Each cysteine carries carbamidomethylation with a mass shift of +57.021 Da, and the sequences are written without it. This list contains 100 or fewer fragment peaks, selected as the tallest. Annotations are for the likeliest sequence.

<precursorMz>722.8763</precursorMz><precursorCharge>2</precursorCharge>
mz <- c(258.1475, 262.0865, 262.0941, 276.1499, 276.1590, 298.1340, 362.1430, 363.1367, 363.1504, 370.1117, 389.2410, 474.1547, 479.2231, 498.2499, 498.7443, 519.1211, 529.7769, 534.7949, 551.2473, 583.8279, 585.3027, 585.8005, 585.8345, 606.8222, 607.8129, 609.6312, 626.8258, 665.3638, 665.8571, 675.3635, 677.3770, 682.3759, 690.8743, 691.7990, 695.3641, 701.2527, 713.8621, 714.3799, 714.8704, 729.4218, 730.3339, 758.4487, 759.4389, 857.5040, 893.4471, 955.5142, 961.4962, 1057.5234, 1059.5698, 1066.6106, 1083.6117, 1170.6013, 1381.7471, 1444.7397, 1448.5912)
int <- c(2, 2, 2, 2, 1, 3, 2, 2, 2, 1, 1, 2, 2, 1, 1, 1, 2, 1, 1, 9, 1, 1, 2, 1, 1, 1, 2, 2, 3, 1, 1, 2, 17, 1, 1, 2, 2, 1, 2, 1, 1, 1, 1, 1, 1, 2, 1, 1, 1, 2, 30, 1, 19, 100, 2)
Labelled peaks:
ion	m/z
precursor	1444.7397
y9	1083.6117
precursor-64^2	690.8743
b8^2	479.2231
y11^2	665.3638
y2-18	258.1475
precursor-18^2	713.8621
b3	362.1430
y6	758.4487
b10^2 isotope	585.8005
b8-64	893.4471
y10-18^2	606.8222
b10^2	585.3027
y7	857.5040
y2	276.1590
y3	389.2410
Assignment: DVM[Oxidation]PEVNRVLEK
Confidence: 0.99
Not ruled out: none
PTMs: oxidation on M3
Calculated monoisotopic mass: 1443.7392 Da
Precursor error: -0.8 ppm
Explained intensity: 66%
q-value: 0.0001
Source protein: Glucose-6-phosphate isomerase (GPI, Q3ZBD7)
Protein's organism: Bos taurus
Measured neutral mass: 1443.738 Da
Order not shown by the fragments: V2-M3, P4-E5, N7-R8, E11-K12

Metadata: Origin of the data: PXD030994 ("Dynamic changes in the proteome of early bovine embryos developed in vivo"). The sample derives from Bos taurus. The sample: strain: Holstein (donor dams); material: pooled embryos; setting: developed in vivo; time: blastocyst. Protein digestion was performed with trypsin. Mass spectrometer: timsTOF Pro.